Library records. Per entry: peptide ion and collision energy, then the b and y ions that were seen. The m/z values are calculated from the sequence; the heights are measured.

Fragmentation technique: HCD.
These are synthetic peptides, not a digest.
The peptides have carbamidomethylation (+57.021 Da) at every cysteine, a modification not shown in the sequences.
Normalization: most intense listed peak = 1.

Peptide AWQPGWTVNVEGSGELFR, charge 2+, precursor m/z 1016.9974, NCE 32
175.119 ... 0.110 = y1+; 258.124 ... 0.600 = b2+; 322.187 ... 0.040 = y2+; 386.182 ... 0.140 = b3+;
435.271 ... 0.090 = y3+; 540.257 ... 0.010 = b5+; 564.314 ... 0.020 = y4+; 621.336 ... 0.070 = y5+;
708.367 ... 0.060 = y6+; 726.336 ... 0.040 = b6+; 747.373 ... 0.010 = y13++; 765.389 ... 0.370 = y7+;
824.410 ... 0.280 = y15++; 888.439 ... 0.010 = y16++; 894.432 ... 0.460 = y8+; 993.500 ... 0.230 = y9+;
1107.543 ... 0.560 = y10+; 1206.611 ... 0.350 = y11+; 1307.659 ... 0.540 = y12+; 1493.738 ... 0.100 = y13+;
1550.760 ... 0.130 = y14+; 1647.812 ... 1.000 = y15+

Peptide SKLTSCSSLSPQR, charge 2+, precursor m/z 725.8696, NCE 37
175.119 ... 0.140 = y1+; 216.134 ... 0.430 = b2+; 329.218 ... 0.240 = b3+; 400.230 ... 0.190 = y3+;
430.266 ... 0.060 = b4+; 487.262 ... 0.190 = y4+; 517.298 ... 0.020 = b5+; 600.346 ... 0.070 = y5+;
682.354 ... 0.050 = y12++; 687.378 ... 0.160 = y6+; 774.410 ... 0.310 = y7+; 934.441 ... 0.360 = y8+;
1021.473 ... 0.730 = y9+; 1051.509 ... 0.020 = b10+; 1122.521 ... 1.000 = y10+; 1235.605 ... 0.610 = y11+

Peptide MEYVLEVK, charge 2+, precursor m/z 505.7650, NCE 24
147.113 ... 0.040 = y1+; 246.181 ... 0.110 = y2+; 261.090 ... 0.640 = b2+; 375.224 ... 0.050 = y3+;
375.723 ... 0.030 = y6++; 424.154 ... 0.110 = b3+; 488.308 ... 0.160 = y4+; 523.222 ... 0.030 = b4+;
587.376 ... 0.190 = y5+; 636.306 ... 0.010 = b5+; 750.440 ... 1.000 = y6+; 765.349 ... 0.020 = b6+;
879.482 ... 0.370 = y7+

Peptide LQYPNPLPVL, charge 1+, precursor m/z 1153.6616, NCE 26
242.150 ... 0.050 = b2+; 328.223 ... 0.210 = y3+; 405.213 ... 0.180 = b3+; 502.266 ... 0.020 = b4+;
538.360 ... 0.370 = y5+; 616.309 ... 0.130 = b5+; 652.403 ... 0.020 = y6+; 713.362 ... 0.100 = b6+;
749.456 ... 0.850 = y7+; 826.446 ... 1.000 = b7+; 912.519 ... 0.430 = y8+; 923.499 ... 0.030 = b8+;
1022.567 ... 0.190 = b9+; 1040.578 ... 0.010 = y9+